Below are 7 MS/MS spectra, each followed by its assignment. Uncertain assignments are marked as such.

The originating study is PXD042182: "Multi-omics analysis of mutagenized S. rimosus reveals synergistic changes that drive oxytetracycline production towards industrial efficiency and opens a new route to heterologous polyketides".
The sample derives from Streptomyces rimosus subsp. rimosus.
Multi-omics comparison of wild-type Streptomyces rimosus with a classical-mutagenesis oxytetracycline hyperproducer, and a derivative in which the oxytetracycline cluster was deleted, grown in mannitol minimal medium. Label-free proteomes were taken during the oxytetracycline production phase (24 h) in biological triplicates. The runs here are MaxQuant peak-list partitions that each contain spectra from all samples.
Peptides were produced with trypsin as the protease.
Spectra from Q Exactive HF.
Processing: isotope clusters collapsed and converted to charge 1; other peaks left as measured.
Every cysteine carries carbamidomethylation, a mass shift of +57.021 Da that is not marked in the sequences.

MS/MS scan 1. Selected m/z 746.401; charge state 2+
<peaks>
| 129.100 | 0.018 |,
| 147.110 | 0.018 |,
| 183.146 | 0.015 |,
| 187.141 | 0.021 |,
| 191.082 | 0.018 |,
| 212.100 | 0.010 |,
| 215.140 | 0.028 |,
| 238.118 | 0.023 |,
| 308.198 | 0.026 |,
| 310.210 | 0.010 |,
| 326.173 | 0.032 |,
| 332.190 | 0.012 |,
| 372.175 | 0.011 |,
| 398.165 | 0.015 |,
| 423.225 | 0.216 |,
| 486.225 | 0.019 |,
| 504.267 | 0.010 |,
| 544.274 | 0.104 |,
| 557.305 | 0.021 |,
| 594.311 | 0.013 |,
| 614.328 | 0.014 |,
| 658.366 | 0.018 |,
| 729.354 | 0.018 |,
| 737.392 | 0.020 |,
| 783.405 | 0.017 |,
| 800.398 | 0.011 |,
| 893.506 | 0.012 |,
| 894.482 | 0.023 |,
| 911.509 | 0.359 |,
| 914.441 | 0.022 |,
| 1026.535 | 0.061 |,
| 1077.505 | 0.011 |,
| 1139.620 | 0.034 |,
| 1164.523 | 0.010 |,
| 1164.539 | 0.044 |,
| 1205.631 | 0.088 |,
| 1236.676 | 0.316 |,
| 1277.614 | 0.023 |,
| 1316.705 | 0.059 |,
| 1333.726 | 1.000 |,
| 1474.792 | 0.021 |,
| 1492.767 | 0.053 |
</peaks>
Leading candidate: GTPPLDPTRPQGQK
Certainty: confident
Alternative assignments: none
Annotated peaks: b3-H2O (238.118), internal PPL (308.198), internal PLD (326.173), y3 (332.190), internal PPLD (423.225), y5 (557.305), y12-H2O++ (658.366), precursor-H2O++ (737.392), y8-H2O (893.506), y8-NH3 (894.482), y8 (911.509), y9 (1026.535), y10 (1139.620), y11 (1236.676), y12-NH3 (1316.705), y12 (1333.726)

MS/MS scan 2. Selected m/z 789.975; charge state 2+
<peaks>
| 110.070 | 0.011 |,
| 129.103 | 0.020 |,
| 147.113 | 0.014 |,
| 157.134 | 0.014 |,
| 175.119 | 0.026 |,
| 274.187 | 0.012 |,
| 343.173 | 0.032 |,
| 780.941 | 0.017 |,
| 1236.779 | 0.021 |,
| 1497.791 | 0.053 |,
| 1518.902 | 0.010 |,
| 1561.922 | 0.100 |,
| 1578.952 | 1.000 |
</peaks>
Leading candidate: RADAAGGLLIKPLAGR
Certainty: possible
Alternative assignments: none
Annotated peaks: y1 (175.119), b3 (343.173), y13 (1236.779), precursor (1578.952)

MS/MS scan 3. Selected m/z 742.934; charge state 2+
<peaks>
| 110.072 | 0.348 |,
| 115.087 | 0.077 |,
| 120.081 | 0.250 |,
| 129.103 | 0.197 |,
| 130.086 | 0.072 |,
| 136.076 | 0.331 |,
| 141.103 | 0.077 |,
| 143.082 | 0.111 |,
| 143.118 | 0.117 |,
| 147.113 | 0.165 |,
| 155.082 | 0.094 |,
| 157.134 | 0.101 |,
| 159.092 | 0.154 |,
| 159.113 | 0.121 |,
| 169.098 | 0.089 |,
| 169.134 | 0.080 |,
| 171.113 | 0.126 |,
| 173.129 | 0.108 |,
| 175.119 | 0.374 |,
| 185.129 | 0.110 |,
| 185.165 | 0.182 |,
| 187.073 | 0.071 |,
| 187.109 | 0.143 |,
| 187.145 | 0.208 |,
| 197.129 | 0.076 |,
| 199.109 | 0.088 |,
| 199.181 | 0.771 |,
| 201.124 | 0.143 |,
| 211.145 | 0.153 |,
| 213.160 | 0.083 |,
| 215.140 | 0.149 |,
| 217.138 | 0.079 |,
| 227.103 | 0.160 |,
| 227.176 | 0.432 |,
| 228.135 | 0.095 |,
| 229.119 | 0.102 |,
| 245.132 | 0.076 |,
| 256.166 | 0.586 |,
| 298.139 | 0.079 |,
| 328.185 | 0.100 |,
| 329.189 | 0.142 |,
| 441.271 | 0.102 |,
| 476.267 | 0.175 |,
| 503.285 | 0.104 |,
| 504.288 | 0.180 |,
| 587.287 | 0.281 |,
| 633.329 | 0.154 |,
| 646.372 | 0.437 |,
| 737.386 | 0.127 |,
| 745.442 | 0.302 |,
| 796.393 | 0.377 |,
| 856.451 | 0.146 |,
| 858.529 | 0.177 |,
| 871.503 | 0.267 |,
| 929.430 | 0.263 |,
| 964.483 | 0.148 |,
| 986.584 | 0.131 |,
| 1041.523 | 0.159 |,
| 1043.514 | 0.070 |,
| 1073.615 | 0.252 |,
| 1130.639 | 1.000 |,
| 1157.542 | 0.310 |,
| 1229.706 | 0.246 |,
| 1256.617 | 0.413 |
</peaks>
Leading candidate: AALVGSQLVGIGMLR
Certainty: confident
Alternative assignments: none
Annotated peaks: a2 (115.087), b2 (143.082), y1 (175.119), internal GIG (228.135), b3 (256.166), y4 (476.267), y6 (646.372), y7 (745.442), y8 (858.529), y9 (986.584), y10 (1073.615), y11 (1130.639), y12 (1229.706)

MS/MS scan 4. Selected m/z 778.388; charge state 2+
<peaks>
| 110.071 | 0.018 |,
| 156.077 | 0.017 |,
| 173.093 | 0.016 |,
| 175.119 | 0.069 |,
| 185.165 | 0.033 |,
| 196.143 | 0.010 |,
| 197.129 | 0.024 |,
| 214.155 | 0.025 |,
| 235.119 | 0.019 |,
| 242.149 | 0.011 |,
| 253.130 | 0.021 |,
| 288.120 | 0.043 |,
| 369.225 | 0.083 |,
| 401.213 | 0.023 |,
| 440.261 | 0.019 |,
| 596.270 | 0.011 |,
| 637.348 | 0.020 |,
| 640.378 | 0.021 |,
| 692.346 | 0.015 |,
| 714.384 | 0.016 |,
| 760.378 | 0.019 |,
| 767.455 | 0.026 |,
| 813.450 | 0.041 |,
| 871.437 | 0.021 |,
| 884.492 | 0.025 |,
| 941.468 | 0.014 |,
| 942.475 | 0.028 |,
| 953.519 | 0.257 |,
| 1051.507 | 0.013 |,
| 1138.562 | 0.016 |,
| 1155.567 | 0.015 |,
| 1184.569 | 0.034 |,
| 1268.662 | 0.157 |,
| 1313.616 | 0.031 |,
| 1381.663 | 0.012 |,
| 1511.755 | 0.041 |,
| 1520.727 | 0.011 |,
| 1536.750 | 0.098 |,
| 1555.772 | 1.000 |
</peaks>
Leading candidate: TADLSDGELPRPER
Certainty: probable
Alternative assignments: none
Annotated peaks: b2 (173.093), y1 (175.119), b3 (288.120), y3 (401.213), y5-NH3 (637.348), y12++ (692.346), y6 (767.455), y8 (953.519), y10-NH3 (1138.562), b11 (1155.567), y11 (1268.662), b13 (1381.663), precursor (1555.772)

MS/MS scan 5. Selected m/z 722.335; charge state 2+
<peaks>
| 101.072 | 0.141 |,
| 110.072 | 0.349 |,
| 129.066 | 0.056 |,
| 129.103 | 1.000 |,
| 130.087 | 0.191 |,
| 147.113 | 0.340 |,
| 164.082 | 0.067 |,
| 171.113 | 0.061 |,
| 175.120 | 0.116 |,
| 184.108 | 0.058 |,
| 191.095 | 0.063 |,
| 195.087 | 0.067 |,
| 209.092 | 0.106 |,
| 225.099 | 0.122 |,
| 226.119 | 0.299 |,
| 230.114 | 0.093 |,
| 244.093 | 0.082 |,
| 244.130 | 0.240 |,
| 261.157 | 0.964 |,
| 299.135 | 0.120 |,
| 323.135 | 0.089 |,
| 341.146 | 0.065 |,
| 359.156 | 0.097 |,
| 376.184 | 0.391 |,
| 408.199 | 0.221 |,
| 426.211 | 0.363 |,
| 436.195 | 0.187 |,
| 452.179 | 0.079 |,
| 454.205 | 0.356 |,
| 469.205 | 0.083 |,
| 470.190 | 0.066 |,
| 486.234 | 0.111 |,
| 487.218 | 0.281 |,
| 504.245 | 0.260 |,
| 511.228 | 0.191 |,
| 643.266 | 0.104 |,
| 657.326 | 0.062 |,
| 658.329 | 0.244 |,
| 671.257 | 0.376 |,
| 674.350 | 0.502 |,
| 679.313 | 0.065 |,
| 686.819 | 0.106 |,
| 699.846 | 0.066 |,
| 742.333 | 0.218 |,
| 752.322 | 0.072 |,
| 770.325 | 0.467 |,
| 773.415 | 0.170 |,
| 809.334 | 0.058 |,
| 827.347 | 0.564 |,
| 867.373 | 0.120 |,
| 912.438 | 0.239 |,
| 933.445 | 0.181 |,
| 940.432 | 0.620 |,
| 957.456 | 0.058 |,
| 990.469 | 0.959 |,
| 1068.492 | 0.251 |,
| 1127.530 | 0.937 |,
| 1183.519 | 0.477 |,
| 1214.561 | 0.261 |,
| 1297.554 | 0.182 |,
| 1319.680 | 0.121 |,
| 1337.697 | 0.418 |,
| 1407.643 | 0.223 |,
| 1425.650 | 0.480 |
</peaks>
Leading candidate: AGTSHGCVGLQDNK
Certainty: confident
Alternative assignments: none
Annotated peaks: a2 (101.072), Imm-H (110.072), b2 (129.066), y1-H2O (129.103), y1-NH3 (130.087), y1 (147.113), internal GL (171.113), internal HG (195.087), internal SH (225.099), b3 (230.114), internal QD (244.093), y2-NH3 (244.130), y2 (261.157), b4-H2O (299.135), y3-NH3 (359.156), y3 (376.184), a5 (426.211), b5-H2O (436.195), b5 (454.205), y4-H2O (486.234), y4-NH3 (487.218), y4 (504.245), b6 (511.228), a7 (643.266), y6-NH3 (657.326), b7 (671.257), y6 (674.350), y13++ (686.819), a8 (742.333), b8-H2O (752.322), b8 (770.325), y7 (773.415), b9-H2O (809.334), b9 (827.347), a10 (912.438), y8 (933.445), b10 (940.432), y9 (990.469), b11 (1068.492), y10 (1127.530), b12 (1183.519), y11 (1214.561), b13 (1297.554)

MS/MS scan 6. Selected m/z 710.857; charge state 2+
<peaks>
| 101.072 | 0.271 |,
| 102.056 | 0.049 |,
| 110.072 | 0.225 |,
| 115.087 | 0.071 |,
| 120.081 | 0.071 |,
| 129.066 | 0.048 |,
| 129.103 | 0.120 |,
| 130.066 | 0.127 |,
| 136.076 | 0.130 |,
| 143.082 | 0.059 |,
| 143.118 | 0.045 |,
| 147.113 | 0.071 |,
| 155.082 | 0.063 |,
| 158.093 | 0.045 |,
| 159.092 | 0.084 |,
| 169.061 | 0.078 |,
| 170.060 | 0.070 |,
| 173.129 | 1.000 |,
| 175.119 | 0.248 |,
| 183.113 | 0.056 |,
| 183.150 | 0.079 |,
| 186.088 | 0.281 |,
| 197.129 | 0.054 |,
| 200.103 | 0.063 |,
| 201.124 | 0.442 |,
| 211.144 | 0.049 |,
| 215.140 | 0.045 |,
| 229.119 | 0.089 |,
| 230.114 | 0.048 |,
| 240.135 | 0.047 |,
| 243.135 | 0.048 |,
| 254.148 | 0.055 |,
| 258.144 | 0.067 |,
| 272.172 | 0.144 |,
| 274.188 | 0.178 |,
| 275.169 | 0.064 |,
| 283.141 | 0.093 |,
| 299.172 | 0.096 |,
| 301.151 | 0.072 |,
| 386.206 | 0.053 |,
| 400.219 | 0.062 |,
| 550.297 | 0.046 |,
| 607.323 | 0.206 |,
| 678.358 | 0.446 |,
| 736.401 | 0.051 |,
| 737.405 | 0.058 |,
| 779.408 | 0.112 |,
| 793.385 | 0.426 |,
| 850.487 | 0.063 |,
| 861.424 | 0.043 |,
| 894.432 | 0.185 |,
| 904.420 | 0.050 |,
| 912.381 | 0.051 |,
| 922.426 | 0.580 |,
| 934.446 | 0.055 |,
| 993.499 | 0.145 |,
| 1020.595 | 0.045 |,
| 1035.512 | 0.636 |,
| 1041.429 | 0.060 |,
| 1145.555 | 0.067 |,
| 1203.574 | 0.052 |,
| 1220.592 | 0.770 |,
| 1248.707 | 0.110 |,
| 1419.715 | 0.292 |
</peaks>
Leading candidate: TVGQLEDAGFEVR
Certainty: confident
Alternative assignments: none
Annotated peaks: Imm-Q (101.072), Imm-E (102.056), Imm-F (120.081), internal AG (129.066), y1-NH3 (158.093), a2 (173.129), y1 (175.119), b2-H2O (183.113), internal GQ (186.088), b2 (201.124), internal LE-CO (215.140), internal EV (229.119), b3-H2O (240.135), internal LE (243.135), b3 (258.144), y2 (274.188), internal GQL (299.172), b4 (386.206), y4 (550.297), y5 (607.323), y6 (678.358), y7 (793.385), y8-H2O (904.420), y8 (922.426), y9 (1035.512), y10-H2O (1145.555), y11-NH3 (1203.574), y11 (1220.592)

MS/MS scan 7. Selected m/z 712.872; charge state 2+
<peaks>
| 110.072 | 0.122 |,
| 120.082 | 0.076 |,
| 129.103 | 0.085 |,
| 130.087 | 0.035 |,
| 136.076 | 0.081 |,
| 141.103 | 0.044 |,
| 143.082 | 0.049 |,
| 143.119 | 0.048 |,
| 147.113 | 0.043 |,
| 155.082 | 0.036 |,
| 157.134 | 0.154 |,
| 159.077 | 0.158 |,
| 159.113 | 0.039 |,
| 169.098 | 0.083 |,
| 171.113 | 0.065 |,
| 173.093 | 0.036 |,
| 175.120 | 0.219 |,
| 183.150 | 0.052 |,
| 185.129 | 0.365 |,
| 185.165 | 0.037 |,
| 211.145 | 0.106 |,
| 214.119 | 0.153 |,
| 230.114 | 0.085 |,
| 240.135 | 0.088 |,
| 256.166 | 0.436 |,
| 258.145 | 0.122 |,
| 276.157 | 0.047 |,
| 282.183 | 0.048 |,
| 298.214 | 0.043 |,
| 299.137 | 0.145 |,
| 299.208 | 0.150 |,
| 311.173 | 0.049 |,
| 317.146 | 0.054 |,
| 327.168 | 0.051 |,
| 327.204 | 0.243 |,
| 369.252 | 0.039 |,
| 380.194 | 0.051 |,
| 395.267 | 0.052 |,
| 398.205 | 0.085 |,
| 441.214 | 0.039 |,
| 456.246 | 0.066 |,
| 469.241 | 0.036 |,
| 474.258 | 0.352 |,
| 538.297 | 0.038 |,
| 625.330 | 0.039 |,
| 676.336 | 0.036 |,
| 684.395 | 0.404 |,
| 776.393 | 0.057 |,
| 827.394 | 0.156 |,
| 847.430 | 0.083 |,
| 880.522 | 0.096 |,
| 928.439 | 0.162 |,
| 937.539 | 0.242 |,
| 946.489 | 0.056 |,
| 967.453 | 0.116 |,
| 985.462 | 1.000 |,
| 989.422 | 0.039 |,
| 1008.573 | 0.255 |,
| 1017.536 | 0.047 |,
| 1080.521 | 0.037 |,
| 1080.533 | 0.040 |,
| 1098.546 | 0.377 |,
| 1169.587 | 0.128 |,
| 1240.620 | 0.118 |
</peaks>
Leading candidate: LAAALGTDSSSLYR
Certainty: confident
Alternative assignments: none
Annotated peaks: Imm-Y (136.076), internal AA (143.082), internal LG-CO (143.119), a2 (157.134), internal GT (159.077), internal LG (171.113), y1 (175.120), b2 (185.129), internal AAA (214.119), b3 (256.166), a4 (299.208), b4 (327.204), y4 (538.297), y5 (625.330), y7 (827.394), y8 (928.439), y9-H2O (967.453), y9 (985.462), y10-H2O (1080.533), y10 (1098.546), y11 (1169.587), y12 (1240.620)